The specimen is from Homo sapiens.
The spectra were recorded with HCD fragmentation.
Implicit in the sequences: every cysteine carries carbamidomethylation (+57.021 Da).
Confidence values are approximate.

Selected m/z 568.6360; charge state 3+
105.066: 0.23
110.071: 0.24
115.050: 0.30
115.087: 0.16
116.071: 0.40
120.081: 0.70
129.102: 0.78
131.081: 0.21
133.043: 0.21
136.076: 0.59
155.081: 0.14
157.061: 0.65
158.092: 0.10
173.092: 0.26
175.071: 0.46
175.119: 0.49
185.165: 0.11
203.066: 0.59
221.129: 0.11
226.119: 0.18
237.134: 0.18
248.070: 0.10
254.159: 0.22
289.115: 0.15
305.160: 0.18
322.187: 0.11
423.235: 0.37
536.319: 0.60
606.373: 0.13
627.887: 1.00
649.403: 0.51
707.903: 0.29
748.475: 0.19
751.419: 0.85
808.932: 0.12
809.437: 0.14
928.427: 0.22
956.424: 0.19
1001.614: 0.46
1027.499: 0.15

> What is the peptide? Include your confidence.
{"SDSCPRPGVVLLTFR": 0.99}

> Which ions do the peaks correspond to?
y1 175.12, y2 322.19, y3 423.24, y4 536.32, y5 649.40, y6 748.48, y9 1001.61, y11^2+ 627.89, y12^2+ 707.90, y13^2+ 751.42, y14^2+ 808.93, b2 203.07, b9 956.42, y1-NH3 158.09, y2-NH3 305.16, a2 175.07, a9 928.43, internal-PG 155.08, internal-SC 248.07, internal-PR 254.16, internal-PRPGVV 606.37, imm. F 120.08, imm. C(cam) 133.04, y14^2+ isotope 809.44